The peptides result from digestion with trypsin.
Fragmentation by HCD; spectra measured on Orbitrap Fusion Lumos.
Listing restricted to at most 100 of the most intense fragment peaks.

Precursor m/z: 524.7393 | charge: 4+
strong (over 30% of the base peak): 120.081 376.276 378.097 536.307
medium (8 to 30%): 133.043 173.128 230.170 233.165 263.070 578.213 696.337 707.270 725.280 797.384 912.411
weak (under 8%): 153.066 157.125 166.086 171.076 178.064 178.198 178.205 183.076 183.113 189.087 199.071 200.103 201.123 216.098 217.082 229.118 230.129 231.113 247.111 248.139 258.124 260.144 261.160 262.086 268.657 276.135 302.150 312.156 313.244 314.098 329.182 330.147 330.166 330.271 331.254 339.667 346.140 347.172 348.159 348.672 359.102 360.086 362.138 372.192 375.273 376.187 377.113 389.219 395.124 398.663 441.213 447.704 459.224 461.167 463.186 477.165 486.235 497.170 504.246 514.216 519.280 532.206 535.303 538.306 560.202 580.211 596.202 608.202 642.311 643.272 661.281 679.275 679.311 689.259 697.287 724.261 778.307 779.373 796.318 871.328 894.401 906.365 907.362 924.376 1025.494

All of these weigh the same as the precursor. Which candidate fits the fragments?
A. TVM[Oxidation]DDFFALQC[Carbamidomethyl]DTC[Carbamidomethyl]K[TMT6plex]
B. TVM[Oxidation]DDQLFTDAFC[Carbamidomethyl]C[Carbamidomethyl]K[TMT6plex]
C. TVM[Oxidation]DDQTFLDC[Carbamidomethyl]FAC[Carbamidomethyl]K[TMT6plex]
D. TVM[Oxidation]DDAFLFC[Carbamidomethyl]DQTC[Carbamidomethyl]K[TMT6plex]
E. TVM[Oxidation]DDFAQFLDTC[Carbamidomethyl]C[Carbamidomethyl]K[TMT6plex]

TVM[Oxidation]DDFAQFLDTC[Carbamidomethyl]C[Carbamidomethyl]K[TMT6plex], listed as E. Count the b and y ions that match: 9 for A, 9 for B, 7 for C, 8 for D and 15 for E.

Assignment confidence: high, 99%
Peak assignments: immonium F (120.081), immonium C(cam) (133.043), a2 (173.128), b2-H2O (183.113), internal DT-CO (189.087), internal DT-H2O (199.071), internal AQ (200.103), b2 (201.123), internal DT (217.082), internal LD (229.118), tag ion (230.170), internal FL-CO (233.165), internal VM[Oxidation] (247.111), internal QF-CO (248.139), y2-NH3²⁺ (260.144), internal FL (261.160), internal TC[Carbamidomethyl] (262.086), internal M[Oxidation]D (263.070), y2²⁺ (268.657), internal QF (276.135), internal LDT-H2O (312.156), b3-H2O (330.147), internal LDT (330.166), internal FAQ (347.172), b3 (348.159), y3²⁺ (348.672), internal DTC[Carbamidomethyl]-H2O (359.102), internal VM[Oxidation]D (362.138), internal FLD (376.187), y1 (376.276), internal DTC[Carbamidomethyl] (377.113), internal M[Oxidation]DD (378.097), internal QFL (389.219), y5-H2O²⁺ (447.704), b4 (463.186), internal VM[Oxidation]DD (477.165), y6-H2O²⁺ (504.246), b5-CH4SO (514.216), y2-NH3 (519.280), y2 (536.307), b5-H2O (560.202), b5 (578.213), b6-CH4SO (661.281), y3-NH3 (679.311), y3 (696.337), a6 (697.287), b6-H2O (707.270), b6 (725.280), b7-H2O (778.307), y4-H2O (779.373), b7 (796.318), y4 (797.384), y5-H2O (894.401), b8-H2O (906.365), b8-H2O+i (907.362), y5 (912.411), b8 (924.376), y6 (1025.494)